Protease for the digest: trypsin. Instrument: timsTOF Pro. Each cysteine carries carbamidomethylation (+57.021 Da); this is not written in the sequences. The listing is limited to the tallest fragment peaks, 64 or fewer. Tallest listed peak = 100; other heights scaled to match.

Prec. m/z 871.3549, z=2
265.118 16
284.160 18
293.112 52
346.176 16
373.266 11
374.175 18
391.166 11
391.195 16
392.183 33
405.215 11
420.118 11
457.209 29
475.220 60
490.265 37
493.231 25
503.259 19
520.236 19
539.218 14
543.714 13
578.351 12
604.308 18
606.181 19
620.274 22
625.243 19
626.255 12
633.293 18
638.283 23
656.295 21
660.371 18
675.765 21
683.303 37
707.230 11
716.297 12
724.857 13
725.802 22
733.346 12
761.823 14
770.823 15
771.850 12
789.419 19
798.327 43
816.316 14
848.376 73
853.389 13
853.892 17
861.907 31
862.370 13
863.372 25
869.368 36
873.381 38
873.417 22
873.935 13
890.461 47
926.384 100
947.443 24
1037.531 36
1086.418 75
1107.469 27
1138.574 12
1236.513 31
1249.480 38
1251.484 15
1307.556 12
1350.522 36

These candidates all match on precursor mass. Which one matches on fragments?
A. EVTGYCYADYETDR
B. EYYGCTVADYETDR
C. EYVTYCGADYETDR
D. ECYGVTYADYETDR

C, i.e. EYVTYCGADYETDR. b and y ions that find a matching peak: 5 for A, 6 for B, 17 for C and 5 for D.

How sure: 0.99
Peaks accounted for:
a2	265.118
b2	293.112
b3-H2O	374.175
y3	391.195
b3	392.183
b4-H2O	475.220
b4	493.231
y4	520.236
y9^2	543.714
y10^2	625.243
b5-H2O	638.283
b5	656.295
y11^2	675.765
y5	683.303
y12-H2O^2	716.297
y6	798.327
b6	816.316
y7	869.368
y8	926.384
y9	1086.418
y10	1249.480
y11	1350.522